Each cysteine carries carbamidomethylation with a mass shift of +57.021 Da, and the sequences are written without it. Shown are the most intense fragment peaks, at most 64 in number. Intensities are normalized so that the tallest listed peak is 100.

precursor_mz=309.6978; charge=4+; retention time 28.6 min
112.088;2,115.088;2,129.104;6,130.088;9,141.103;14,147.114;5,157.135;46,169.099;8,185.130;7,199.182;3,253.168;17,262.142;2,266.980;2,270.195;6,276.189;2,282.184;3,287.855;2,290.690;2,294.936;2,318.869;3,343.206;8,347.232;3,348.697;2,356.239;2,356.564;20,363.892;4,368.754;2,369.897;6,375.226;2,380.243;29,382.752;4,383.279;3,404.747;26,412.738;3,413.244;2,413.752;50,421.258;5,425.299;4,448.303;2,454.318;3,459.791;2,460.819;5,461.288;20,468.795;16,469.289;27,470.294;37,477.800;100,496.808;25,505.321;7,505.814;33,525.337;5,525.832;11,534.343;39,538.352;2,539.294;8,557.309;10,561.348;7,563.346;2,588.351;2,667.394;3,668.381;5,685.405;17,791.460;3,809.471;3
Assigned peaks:
imm(R-NH3): 112.088
y1-H2O: 129.104
y1-NH3: 130.088
a2: 141.103
y1: 147.114
int(AI-CO): 157.135
b2: 169.099
int(AI): 185.130
y2: 262.142
int(LR): 270.195
b5++: 276.189
b3: 282.184
b8+++: 287.855
y8+++: 318.869
y6++: 343.206
y9+++: 356.564
b10+++: 363.892
y3: 375.226
y10+++: 380.243
int(ILR): 383.279
y7++: 421.258
int(AILR): 454.318
y8-H2O++: 468.795
y8-NH3++: 469.289
y8++: 477.800
y9-H2O++: 525.337
y9-NH3++: 525.832
y9++: 534.343
int(PGRLD): 539.294
y10-NH3++: 561.348
y5: 588.351
y6-H2O: 667.394
y6-NH3: 668.381
y6: 685.405
Peptide call: PAILRPGRLDK
P(correct): 0.70
Runners-up: PALLRPGRLDK - 0.30
Mass alone cannot separate the I and L versions.
Precursor neutral mass: 1234.762 Da

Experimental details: The sample derives from Homo sapiens. Acquired with HCD fragmentation.